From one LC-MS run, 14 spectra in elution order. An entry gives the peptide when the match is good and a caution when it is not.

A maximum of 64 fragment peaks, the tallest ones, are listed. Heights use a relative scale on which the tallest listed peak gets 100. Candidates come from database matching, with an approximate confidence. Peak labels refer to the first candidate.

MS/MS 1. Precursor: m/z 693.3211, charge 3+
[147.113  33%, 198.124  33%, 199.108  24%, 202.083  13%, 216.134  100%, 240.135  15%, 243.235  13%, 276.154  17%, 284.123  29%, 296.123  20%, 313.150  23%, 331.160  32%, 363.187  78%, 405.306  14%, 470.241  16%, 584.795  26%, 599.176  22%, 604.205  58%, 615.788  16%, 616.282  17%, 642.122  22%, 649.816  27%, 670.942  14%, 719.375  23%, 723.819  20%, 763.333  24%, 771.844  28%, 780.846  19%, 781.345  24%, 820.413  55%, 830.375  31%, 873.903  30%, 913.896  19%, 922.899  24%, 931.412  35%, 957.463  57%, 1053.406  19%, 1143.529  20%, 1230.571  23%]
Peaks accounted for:
147.113  y1 +K
276.154  y2 +E
363.187  y3 +S
719.375  y6 +NNK
820.413  y7 +T
957.463  y8 +H
1143.529  y10 +AD
1230.571  y11 +S
615.788  y11²⁺
723.819  y13²⁺ +SE
780.846  y14²⁺ +N
830.375  y15²⁺ +V
873.903  y16²⁺ +S
931.412  y17²⁺ +D
216.134  b2 +SK
331.160  b3 +D
470.241  y8-H2O²⁺
771.844  y14-H2O²⁺
922.899  y17-NH3²⁺
198.124  b2-H2O
199.108  b2-NH3
313.150  b3-H2O
202.083  int NS
781.345  y14²⁺ isotope
Interpretation: SKDSVNSESADHTNNKSEK via the M+1 peak
Certainty: 0.99

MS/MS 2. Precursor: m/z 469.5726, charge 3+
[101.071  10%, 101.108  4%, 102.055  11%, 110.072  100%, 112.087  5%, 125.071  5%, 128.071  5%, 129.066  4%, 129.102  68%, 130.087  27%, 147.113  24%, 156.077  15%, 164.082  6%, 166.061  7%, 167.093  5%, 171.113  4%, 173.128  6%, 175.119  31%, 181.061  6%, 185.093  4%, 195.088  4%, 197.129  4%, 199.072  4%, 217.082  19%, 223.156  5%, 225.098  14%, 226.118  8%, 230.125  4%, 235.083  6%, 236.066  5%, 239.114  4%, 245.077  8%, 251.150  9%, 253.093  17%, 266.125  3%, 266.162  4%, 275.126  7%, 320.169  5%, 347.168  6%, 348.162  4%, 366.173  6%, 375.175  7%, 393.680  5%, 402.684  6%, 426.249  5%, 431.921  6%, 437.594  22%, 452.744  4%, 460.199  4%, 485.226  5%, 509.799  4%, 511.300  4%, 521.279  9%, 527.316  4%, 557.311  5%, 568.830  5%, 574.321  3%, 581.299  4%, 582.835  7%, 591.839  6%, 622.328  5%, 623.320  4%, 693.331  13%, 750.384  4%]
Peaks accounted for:
147.113  y1 +K
511.300  y5
452.744  y8²⁺ +HQQ
521.279  y9²⁺ +H
253.093  b2 +N[+0.9840]H
366.173  b3 +I
129.102  y1-H2O
130.087  y1-NH3
266.162  y2-H2O
622.328  y6-NH3
750.384  y7-NH3
235.083  b2-H2O
236.066  b2-NH3
348.162  b3-H2O
485.226  b4-H2O
225.098  a2
101.071  immonium Q
101.108  immonium K
110.072  immonium H
Interpretation: N[+0.9840]HIHHQQGLGHK
Certainty: 0.80

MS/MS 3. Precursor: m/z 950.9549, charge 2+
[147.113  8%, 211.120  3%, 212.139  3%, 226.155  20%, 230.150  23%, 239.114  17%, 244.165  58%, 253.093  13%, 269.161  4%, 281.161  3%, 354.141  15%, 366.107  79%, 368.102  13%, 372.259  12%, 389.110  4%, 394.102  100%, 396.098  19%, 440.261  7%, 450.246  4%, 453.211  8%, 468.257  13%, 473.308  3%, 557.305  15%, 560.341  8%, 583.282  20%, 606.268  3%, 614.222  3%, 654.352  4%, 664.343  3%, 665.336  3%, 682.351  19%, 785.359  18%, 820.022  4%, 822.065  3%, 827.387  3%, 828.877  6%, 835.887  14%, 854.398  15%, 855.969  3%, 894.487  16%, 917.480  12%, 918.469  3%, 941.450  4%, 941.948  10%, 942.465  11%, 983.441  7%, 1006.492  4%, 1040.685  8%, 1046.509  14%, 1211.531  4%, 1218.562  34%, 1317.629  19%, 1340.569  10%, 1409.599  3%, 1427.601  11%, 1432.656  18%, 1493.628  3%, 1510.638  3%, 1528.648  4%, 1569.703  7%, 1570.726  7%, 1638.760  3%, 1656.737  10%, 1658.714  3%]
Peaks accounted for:
147.113  y1 +K
244.165  y2 +P
372.259  y3 +K
473.308  y4 +T
560.341  y5 +S
1046.509  y10
1218.562  y12 +GD
1317.629  y13 +V
1432.656  y14 +D
1569.703  y15 +H
785.359  y15²⁺
835.887  y16²⁺ +T
230.150  b2 +TK
468.257  b4 +TH
583.282  b5 +D
682.351  b6 +V
854.398  b8 +GD
983.441  b9 +E
1211.531  b12 +GGN
606.268  b12²⁺
1340.569  b13 +E
1427.601  b14 +S
1528.648  b15 +T
1656.737  b16 +K
828.877  b16²⁺
226.155  y2-H2O
212.139  b2-H2O
450.246  b4-H2O
664.343  b6-H2O
1409.599  b14-H2O
1510.638  b15-H2O
440.261  a4
654.352  a6
941.450  precursor-H2O²⁺
941.948  precursor-NH3²⁺
211.120  int TH-CO
239.114  int TH
253.093  int HD
354.141  int THD
453.211  int THDV
Interpretation: TKTHDVGDEGGNESTKPK via the M+1 peak
Certainty: 0.99

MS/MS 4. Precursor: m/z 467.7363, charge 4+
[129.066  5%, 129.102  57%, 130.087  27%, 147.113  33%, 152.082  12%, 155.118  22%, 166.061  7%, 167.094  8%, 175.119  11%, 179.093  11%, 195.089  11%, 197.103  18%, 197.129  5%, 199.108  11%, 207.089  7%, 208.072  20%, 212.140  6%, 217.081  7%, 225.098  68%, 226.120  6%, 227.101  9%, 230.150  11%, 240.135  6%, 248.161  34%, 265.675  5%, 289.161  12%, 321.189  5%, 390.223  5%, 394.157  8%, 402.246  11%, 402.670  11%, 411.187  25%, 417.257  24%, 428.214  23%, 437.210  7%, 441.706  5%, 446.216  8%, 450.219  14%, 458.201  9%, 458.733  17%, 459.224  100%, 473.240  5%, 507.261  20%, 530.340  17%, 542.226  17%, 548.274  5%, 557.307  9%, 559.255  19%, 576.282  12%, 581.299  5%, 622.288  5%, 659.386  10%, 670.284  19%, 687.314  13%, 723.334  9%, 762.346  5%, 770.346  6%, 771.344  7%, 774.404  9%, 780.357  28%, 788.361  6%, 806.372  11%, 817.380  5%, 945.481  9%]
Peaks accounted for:
147.113  y1 +K
417.257  y3 +NR
530.340  y4 +I
265.675  y4²⁺
659.386  y5 +E
774.404  y6 +D
945.481  y8 +GN
473.240  y8²⁺
548.274  y14³⁺
225.098  b2 +SH
129.102  y1-H2O
130.087  y1-NH3
321.189  y5-H2O²⁺
207.089  b2-H2O
197.103  a2
Interpretation: SHPEKNTQGNDEINRK via the M+1 peak
Certainty: 0.85

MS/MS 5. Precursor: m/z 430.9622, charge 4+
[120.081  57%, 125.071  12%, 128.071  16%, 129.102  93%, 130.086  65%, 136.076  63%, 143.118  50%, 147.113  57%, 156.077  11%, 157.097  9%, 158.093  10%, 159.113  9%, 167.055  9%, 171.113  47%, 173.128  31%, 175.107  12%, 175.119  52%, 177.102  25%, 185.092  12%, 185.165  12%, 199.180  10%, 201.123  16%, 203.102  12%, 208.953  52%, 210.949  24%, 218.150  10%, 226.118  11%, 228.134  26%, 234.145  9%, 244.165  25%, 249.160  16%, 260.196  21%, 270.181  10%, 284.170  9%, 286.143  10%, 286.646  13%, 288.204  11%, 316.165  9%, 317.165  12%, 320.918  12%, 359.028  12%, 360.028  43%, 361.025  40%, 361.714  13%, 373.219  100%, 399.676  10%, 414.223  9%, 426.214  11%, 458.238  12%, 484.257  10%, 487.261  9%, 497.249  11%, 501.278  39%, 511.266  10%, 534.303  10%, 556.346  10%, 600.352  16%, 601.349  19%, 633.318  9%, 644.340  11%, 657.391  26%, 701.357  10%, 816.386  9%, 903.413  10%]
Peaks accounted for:
147.113  y1 +K
284.170  y2 +H
458.238  y4 +SS
644.340  y6 +SV
701.357  y7 +G
816.386  y8 +N[+0.9840]
903.413  y9 +S
129.102  y1-H2O
130.086  y1-NH3
177.102  y3-H2O²⁺
226.118  b2-NH3
497.249  b5-H2O
120.081  immonium F
Interpretation: KNNASVGFSN[+0.9840]GSVSSHK
Certainty: 0.45

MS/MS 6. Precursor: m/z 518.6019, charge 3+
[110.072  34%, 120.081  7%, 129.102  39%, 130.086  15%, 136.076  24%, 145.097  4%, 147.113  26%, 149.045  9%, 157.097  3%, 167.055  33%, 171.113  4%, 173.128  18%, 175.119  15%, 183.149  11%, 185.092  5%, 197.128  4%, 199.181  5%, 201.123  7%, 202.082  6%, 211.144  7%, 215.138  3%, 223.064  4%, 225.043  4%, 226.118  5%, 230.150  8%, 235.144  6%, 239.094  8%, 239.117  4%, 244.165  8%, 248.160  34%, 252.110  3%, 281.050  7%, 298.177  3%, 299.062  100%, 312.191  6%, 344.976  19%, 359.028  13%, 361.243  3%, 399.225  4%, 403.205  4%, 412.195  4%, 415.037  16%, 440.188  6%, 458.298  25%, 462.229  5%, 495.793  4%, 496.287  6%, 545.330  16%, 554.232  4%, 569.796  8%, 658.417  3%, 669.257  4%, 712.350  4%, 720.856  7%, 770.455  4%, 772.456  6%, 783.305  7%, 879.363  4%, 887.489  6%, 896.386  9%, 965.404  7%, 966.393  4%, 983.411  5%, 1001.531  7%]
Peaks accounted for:
147.113  y1 +K
248.160  y2 +T
361.243  y3 +I
458.298  y4 +P
545.330  y5 +S
658.417  y6 +I
772.456  y7 +N
887.489  y8 +N[+0.9840]
1001.531  y9 +N
569.796  y10²⁺ +H
720.856  y13²⁺ +SNT
201.123  b2 +IS
896.386  b8
129.102  y1-H2O
130.086  y1-NH3
230.150  y2-H2O
712.350  y13-NH3²⁺
879.363  b8-NH3
440.188  b8-NH3²⁺
173.128  a2
298.177  int ISP
312.191  int PIT
399.225  int SPIT
110.072  immonium H
Interpretation: ISNTHNN[+0.9840]NISPITK
Certainty: 0.70
Also possible: ISNTHN[+0.9840]NNISPITK, 0.20; ISNTHNNN[+0.9840]ISPITK, 0.05

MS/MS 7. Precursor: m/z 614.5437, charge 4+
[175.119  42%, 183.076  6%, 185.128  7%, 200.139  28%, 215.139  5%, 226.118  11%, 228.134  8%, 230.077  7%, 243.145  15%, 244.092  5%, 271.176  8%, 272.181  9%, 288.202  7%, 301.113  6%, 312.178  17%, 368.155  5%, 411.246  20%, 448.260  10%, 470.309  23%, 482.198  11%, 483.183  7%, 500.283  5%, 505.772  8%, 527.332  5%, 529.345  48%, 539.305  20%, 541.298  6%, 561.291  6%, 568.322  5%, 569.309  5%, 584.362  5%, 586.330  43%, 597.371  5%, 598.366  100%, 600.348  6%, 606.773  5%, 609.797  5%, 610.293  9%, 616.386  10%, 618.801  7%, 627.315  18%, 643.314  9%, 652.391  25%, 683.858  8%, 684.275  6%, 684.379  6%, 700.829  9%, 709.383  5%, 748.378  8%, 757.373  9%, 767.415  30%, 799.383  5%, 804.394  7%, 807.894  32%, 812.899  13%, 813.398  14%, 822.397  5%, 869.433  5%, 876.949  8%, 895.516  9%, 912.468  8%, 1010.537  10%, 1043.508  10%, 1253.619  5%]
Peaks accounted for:
175.119  y1 +R
312.178  y2 +H
411.246  y3 +V
539.305  y4 +Q
652.391  y5 +L
767.415  y6 +D
895.516  y7 +K
448.260  y7²⁺
1010.537  y8 +D
505.772  y8²⁺
1253.619  y10 +NE
627.315  y10²⁺
683.858  y11²⁺ +I
748.378  y12²⁺ +E
812.899  y13²⁺ +E
876.949  y14²⁺ +K
912.468  y15²⁺ +A
561.291  y9-H2O²⁺
618.801  y10-NH3²⁺
183.076  b2-NH3
368.155  b4-H2O
482.198  b5-H2O
483.183  b5-NH3
684.275  b7-H2O
243.145  a3
609.797  precursor-H2O⁴⁺
200.139  int AK
228.134  int IN
230.077  int DN
244.092  int NE
301.113  int ADN
813.398  y13²⁺ isotope
Interpretation: QAADNMAKEEINEDKDLQVHR via the M+1 peak
Certainty: 0.50
Also possible: QAADN[+0.9840]MAKEEINEDKDLQVHR, 0.30; Q[+0.9840]AADNMAKEEINEDKDLQVHR, 0.10

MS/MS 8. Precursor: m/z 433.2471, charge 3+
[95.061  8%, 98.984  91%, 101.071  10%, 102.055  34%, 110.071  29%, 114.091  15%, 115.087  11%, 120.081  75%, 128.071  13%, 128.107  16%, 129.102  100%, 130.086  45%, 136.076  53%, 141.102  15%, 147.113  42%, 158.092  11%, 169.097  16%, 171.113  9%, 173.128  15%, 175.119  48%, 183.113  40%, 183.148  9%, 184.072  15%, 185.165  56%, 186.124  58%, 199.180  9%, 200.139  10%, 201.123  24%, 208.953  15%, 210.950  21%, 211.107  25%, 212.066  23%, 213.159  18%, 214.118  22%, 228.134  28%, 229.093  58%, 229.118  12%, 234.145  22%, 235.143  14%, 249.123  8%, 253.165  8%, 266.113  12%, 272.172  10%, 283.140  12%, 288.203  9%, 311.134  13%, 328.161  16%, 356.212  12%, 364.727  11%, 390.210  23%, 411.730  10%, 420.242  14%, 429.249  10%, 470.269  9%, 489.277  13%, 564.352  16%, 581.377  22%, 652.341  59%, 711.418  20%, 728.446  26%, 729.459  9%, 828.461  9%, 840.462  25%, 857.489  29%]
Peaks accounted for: none
Interpretation: unknown

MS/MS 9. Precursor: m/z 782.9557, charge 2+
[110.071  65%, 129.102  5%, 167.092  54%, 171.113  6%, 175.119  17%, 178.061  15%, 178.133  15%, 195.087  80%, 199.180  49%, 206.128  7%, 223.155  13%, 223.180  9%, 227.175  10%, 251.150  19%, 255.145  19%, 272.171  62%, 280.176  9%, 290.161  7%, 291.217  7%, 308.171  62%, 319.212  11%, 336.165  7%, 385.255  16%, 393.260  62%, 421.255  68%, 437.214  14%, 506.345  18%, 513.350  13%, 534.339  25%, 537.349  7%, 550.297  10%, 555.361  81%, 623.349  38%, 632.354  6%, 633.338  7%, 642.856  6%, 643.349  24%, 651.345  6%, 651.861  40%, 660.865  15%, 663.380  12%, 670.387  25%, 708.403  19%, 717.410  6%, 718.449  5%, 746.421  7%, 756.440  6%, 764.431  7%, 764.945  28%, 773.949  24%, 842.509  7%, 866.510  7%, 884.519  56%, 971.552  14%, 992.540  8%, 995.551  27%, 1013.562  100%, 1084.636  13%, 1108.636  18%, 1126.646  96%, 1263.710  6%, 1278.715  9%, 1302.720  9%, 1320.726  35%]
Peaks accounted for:
175.119  y1 +R
272.171  y2 +P
385.255  y3 +I
513.350  y4 +K
842.509  y7 +TID
971.552  y8 +E
1084.636  y9 +L
227.175  b2 +II
255.145  y2-NH3
199.180  a2
110.071  immonium H
Interpretation: IIDHLETIDKIPR via the M+2 peak
Certainty: 0.90

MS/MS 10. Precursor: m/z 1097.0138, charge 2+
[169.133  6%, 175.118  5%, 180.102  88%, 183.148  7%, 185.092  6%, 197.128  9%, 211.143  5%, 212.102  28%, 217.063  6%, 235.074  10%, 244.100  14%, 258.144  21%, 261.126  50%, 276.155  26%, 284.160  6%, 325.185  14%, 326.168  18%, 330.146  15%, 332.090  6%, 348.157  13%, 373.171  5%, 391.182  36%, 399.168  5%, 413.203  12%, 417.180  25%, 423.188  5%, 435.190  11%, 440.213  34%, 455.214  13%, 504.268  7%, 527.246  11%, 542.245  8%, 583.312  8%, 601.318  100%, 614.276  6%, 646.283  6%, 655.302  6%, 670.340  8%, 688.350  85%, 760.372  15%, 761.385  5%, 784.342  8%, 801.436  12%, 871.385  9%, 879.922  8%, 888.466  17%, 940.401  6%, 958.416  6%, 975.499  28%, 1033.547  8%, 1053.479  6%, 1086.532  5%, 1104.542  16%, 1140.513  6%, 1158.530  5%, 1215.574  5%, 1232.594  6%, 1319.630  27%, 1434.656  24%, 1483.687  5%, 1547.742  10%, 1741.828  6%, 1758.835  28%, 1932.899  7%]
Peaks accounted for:
276.155  y2 +EK
391.182  y3 +D
504.268  y4 +I
601.318  y5 +P
688.350  y6 +S
801.436  y7 +I
888.466  y8 +S
975.499  y9 +S
1104.542  y10 +E
1232.594  y11 +Q
1319.630  y12 +S
1434.656  y13 +D
1547.742  y14 +L
1758.835  y16 +PN
879.922  y16²⁺
1932.899  y18 +SS
261.126  b2 +IM[+15.9949]
348.157  b3 +S
435.190  b4 +S
646.283  b6 +PN
258.144  y2-H2O
373.171  y3-H2O
583.312  y5-H2O
670.340  y6-H2O
1086.532  y10-H2O
1215.574  y11-NH3
197.128  b2-CH4SO
284.160  b3-CH4SO
330.146  b3-H2O
417.180  b4-H2O
183.148  int PI-CO
185.092  int SP
211.143  int PI
212.102  int PN
217.063  int M[+15.9949]S-H2O
235.074  int M[+15.9949]S
325.185  int PNL
326.168  int PID
413.203  int SPID
440.213  int PNLD
455.214  int PIDE
527.246  int PNLDS
655.302  int PNLDSQ
Interpretation: IM[+15.9949]SSPNLDSQESSISPIDEK
Certainty: 0.99

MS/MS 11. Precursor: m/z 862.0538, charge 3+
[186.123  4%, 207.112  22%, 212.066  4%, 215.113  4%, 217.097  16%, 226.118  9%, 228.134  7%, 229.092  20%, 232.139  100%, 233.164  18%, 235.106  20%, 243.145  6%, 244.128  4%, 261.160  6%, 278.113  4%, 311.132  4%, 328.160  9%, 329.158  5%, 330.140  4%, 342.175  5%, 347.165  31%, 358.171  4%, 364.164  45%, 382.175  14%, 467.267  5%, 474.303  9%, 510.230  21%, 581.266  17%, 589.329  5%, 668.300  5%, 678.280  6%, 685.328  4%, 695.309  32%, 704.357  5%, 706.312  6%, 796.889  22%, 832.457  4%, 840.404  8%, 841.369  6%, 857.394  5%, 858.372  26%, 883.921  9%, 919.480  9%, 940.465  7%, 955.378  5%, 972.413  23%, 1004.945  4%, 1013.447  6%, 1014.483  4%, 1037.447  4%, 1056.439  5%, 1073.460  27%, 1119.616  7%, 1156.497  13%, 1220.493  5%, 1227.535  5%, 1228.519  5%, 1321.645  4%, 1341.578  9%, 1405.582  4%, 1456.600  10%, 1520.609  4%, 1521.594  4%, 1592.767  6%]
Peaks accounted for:
232.139  y2 +GR
347.165  y3 +N[+0.9840]
510.230  y4 +Y
581.266  y5 +A
695.309  y6 +N
858.372  y7 +Y
972.413  y8 +N
1073.460  y9 +T
1220.493  y10 +M[+15.9949]
1405.582  y12 +NA
1520.609  y13 +D
235.106  b2 +FS
382.175  b3 +F
215.113  y2-NH3
329.158  y3-H2O
330.140  y3-NH3
678.280  y6-NH3
1056.439  y9-NH3
1156.497  y10-CH4SO
1227.535  y11-CH4SO
1341.578  y12-CH4SO
1456.600  y13-CH4SO
217.097  b2-H2O
364.164  b3-H2O
706.312  b6-NH3
207.112  a2
228.134  int IN
229.092  int NN
233.164  int FI-CO
243.145  int NK
244.128  int KD
261.160  int FI
278.113  int NY
328.160  int NNV
342.175  int INN
358.171  int NKD
Interpretation: FSFINNVNKDNAM[+15.9949]TNYNAYN[+0.9840]GR
Certainty: 0.99

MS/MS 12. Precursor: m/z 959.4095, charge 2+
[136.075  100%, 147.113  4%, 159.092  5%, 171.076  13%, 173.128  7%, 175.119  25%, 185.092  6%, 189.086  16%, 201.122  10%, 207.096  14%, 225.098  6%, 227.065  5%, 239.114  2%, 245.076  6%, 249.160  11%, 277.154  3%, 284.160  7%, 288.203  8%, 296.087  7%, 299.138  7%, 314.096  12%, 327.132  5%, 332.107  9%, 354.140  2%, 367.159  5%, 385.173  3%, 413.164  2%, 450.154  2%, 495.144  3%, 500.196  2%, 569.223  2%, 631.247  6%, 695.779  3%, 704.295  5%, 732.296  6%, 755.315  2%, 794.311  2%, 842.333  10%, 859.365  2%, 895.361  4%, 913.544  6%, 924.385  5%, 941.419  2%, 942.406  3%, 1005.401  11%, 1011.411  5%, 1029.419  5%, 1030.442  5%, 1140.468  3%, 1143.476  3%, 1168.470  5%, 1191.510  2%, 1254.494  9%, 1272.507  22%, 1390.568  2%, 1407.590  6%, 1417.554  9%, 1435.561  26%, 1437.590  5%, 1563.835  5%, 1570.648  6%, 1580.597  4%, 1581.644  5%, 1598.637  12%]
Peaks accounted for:
207.096  y2 +ST
245.076  b2 +ED
332.107  b3 +S
704.295  b6 +VSW
942.406  b8 +TH
1029.419  b9 +S
1143.476  b11 +GG
1272.507  b12 +E
1435.561  b13 +Y
1598.637  b14 +Y
189.086  y2-H2O
227.065  b2-H2O
314.096  b3-H2O
413.164  b4-H2O
500.196  b5-H2O
924.385  b8-H2O
1011.411  b9-H2O
1254.494  b12-H2O
1417.554  b13-H2O
1570.648  a14
173.128  int IS-CO
201.122  int IS
225.098  int HS
239.114  int TH
249.160  int YI-CO
277.154  int YI
299.138  int YY-CO
327.132  int YY
136.075  immonium Y
159.092  immonium W
Interpretation: EDSVSWTHSGGEYYIST
Certainty: 0.99

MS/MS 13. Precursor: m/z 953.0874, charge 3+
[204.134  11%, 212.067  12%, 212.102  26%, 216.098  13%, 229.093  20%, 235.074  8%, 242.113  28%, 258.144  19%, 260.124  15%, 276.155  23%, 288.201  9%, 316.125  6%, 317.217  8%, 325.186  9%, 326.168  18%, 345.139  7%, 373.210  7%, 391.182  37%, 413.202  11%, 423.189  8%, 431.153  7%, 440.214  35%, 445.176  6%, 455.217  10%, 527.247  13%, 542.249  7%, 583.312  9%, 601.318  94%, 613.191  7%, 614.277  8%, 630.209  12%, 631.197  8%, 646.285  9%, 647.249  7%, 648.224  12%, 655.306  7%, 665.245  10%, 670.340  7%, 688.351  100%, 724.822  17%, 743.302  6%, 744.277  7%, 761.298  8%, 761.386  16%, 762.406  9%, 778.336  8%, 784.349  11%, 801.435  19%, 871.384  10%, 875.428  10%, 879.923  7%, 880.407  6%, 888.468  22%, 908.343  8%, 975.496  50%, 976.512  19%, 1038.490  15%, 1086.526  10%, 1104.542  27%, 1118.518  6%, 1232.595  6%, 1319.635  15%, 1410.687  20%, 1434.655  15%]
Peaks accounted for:
276.155  y2 +EK
391.182  y3 +D
601.318  y5 +PI
688.351  y6 +S
801.435  y7 +I
888.468  y8 +S
975.496  y9 +S
1104.542  y10 +E
1232.595  y11 +Q
1319.635  y12 +S
1434.655  y13 +D
879.923  y16²⁺ +PNL
229.093  b2 +NN
316.125  b3 +S
431.153  b4 +D
665.245  b6 +SF
778.336  b7 +I
258.144  y2-H2O
583.312  y5-H2O
670.340  y6-H2O
1086.526  y10-H2O
212.067  b2-NH3
648.224  b6-NH3
908.343  b8-NH3
212.102  int PN
216.098  int SQ
235.074  int M[+15.9949]S
325.186  int PNL
326.168  int PID
345.139  int SQE
413.202  int SPID
440.214  int PNLD
455.217  int PIDE
527.247  int PNLDS
655.306  int PNLDSQ
Interpretation: NNSDSFIM[+15.9949]SSPNLDSQESSISPIDEK
Certainty: 0.90

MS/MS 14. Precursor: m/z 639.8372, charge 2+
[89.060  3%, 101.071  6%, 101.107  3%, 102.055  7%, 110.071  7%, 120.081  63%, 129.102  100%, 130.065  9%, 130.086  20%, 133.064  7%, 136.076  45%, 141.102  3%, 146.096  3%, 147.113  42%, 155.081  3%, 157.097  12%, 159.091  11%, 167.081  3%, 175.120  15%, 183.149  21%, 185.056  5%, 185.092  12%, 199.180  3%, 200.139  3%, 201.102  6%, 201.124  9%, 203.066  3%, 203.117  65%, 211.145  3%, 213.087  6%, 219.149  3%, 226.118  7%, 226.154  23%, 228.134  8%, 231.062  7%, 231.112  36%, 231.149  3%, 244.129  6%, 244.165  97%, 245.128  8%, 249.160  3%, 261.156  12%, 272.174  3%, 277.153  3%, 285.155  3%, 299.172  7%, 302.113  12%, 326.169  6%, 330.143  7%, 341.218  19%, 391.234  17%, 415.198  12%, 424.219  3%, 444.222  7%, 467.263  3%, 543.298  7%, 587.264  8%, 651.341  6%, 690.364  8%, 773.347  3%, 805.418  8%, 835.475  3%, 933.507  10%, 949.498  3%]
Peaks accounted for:
147.113  y1 +K
244.165  y2 +P
391.234  y3 +F
805.418  y6 +DWI
933.507  y7 +K
467.263  y7²⁺
231.062  b2 +DD
587.264  b5 +IKD
773.347  b6 +W
129.102  y1-H2O
130.086  y1-NH3
226.154  y2-H2O
203.066  a2
415.198  int DWI
101.107  immonium K
120.081  immonium F
159.091  immonium W
Interpretation: DDIKDWIFPK via the M+2 peak
Certainty: 0.99

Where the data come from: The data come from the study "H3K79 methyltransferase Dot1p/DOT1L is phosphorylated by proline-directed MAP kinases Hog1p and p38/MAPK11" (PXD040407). The specimen is from Saccharomyces cerevisiae. Sample details: material: purified Dot1p protein (gel band). Proteins were subjected to digestion with trypsin. The spectra were recorded on Q Exactive HF.